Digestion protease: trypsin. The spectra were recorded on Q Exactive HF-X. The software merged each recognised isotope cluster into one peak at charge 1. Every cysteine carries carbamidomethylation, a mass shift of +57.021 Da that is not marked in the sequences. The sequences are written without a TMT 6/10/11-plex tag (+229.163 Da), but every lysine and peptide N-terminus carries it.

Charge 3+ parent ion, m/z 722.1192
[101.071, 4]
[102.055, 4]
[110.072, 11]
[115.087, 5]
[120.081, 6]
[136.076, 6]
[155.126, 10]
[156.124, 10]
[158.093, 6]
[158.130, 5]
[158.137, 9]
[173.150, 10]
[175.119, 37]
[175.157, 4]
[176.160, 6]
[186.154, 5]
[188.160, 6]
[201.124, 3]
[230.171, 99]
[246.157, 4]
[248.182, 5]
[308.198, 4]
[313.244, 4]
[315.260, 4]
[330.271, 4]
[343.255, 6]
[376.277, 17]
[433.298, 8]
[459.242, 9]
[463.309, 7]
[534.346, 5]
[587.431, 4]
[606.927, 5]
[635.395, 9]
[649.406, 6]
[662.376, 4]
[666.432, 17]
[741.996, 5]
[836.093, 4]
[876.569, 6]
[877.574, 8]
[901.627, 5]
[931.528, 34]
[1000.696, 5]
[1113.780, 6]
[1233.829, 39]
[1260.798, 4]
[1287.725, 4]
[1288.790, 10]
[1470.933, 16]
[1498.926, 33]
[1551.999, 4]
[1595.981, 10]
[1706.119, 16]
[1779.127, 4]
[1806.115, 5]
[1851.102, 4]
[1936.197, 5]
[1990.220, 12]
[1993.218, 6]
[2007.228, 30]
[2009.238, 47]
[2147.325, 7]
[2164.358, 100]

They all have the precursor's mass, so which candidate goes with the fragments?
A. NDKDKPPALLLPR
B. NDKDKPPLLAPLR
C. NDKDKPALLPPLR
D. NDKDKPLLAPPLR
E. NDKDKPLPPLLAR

Choose E, NDKDKPLPPLLAR.

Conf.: 99%
Ions assigned: [(158.093, "y1-NH3"), (175.119, "y1"), (230.171, "whole tag"), (246.157, "y2"), (308.198, "internal PLP"), (459.242, "b2"), (649.406, "y6-NH3"), (666.432, "y6"), (876.569, "y8"), (931.528, "b4"), (1233.829, "y9"), (1260.798, "a5"), (1288.790, "b5"), (1470.933, "a7"), (1498.926, "b7"), (1595.981, "b8"), (1706.119, "y11"), (1806.115, "b10"), (1990.220, "b12"), (2164.358, "precursor")]